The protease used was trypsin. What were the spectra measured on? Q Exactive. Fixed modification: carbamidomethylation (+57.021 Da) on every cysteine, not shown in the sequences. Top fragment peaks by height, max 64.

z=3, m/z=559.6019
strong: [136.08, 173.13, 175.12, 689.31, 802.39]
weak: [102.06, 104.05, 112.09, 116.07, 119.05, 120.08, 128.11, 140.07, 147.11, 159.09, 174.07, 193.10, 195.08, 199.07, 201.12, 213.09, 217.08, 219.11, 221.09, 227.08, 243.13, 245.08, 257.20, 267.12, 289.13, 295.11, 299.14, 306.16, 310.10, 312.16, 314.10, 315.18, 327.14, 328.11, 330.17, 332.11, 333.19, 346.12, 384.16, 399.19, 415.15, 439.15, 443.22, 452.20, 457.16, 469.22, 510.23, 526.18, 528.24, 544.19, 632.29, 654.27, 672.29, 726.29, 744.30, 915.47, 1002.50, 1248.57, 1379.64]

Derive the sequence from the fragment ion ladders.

Precursor m/z 559.6019 at 3+ works out to 1675.784 Da neutral mass.

Starting from water plus a proton (19.018), the y series reads from the C-terminus:
y1 175.12: +156.10 = R
y2 306.16: +131.04 = M
y3 469.22: +163.06 = Y
y4 632.29: +163.07 = Y
y5 689.31: +57.02 = G
y6 802.39: +113.08 = L/I
y7 915.47: +113.08 = L/I
y8 1002.50: +87.03 = S
Going from the last y ion to the whole peptide (MH+): 674.29 = a stretch that the mass alone does not identify

The b series is read from the N-terminus and starts from a proton (1.007):
b2 201.12: +200.11 = a gap that could be L/I + S, or T + V
b3 330.17: +129.05 = E

From b 330.17, y 1002.50 and the neutral mass: 345.13 = a stretch that the mass alone does not identify

Putting the steps together: <200.11>E<345.13>SLLGYYMR. This is not a full sequence. I and L are not distinguished.

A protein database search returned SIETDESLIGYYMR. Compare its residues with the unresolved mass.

Gap 200.11 -> SI (200.116)
Gap 345.13 -> TDE (345.117)
Its calculated mass is 1675.776 Da, and the precursor gives 1675.784.

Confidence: high
Peak identities: y1 175.12, y2 306.16, y3 469.22, y4 632.29, y5 689.31, y6 802.39, y7 915.47, y8 1002.50, b2 201.12, b3 330.17, y2-NH3 289.13, y3-NH3 452.20, y5-NH3 672.29, b3-H2O 312.16, b7-H2O 744.30, a2 173.13, internal GY-CO 193.10, internal TD-H2O 199.07, internal TD 217.08, internal GY 221.09, internal IE 243.13, internal DE 245.08, internal YM-CO 267.12, internal YM 295.11, internal YY-CO 299.14, internal DES-H2O 314.10, internal YY 327.14, internal ETD-H2O 328.11, internal DES 332.11, internal ETD 346.12, internal GYY 384.16, E immonium 102.06, M immonium 104.05, R-NH3 immonium 112.09, Y immonium 136.08